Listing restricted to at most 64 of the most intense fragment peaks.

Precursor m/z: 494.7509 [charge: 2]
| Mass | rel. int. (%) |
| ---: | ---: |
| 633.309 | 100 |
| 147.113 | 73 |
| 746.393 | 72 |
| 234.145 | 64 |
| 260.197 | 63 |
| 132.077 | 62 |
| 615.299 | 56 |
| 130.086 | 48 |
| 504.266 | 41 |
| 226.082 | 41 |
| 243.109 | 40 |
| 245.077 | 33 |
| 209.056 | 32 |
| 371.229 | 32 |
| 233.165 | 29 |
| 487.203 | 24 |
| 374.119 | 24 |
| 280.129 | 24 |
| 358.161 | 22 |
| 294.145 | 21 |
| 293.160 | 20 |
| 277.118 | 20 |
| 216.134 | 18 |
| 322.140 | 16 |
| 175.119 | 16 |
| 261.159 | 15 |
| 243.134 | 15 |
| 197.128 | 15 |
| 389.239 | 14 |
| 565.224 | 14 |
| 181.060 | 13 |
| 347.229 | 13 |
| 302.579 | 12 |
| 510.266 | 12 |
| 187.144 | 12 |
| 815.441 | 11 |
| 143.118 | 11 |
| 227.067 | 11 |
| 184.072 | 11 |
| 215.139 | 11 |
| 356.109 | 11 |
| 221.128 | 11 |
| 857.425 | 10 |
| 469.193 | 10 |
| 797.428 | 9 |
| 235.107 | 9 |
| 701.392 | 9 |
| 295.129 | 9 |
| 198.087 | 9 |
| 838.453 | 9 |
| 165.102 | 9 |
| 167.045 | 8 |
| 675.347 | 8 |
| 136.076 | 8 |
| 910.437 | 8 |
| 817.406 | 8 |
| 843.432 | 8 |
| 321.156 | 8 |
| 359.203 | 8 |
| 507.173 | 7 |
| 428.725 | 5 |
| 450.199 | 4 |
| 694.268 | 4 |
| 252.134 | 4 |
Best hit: NQIEDELK
Confidence: very strong
Modifications: none | Calculated monoisotopic mass: 987.4873 Da | Intensity explained: 54% | Bond coverage: 6 of 7 | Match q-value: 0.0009 | Protein: Agmatine deiminase (KK1_002990, A0A151SPM6) | Taxon: Cajanus cajan | Precursor neutral mass: 987.487 Da | Residues the ladder does not order: N1-Q2
Peak labels:
y1+ 147.11
y2+ 260.20
y3+ 389.24
y4+ 504.27
y5+ 633.31
y6+ 746.39
b2+ 243.11
y1-NH3+ 130.09
y3-H2O+ 371.23
y5-H2O+ 615.30
y7-NH3+ 857.43
y7-H2O++ 428.73
b2-NH3+ 226.08
internal IE-CO 215.14
internal ED-H2O 227.07
internal IE 243.13
internal ED 245.08
internal EDE-H2O 356.11
internal IED 358.16
internal EDE 374.12
internal IEDE 487.20

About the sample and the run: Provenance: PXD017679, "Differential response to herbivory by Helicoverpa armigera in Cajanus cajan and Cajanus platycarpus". Sample: Cajanus cajan. Conditions of this sample: material: leaf. Proteins were digested with trypsin. Mass spectrometer used: Q Exactive HF.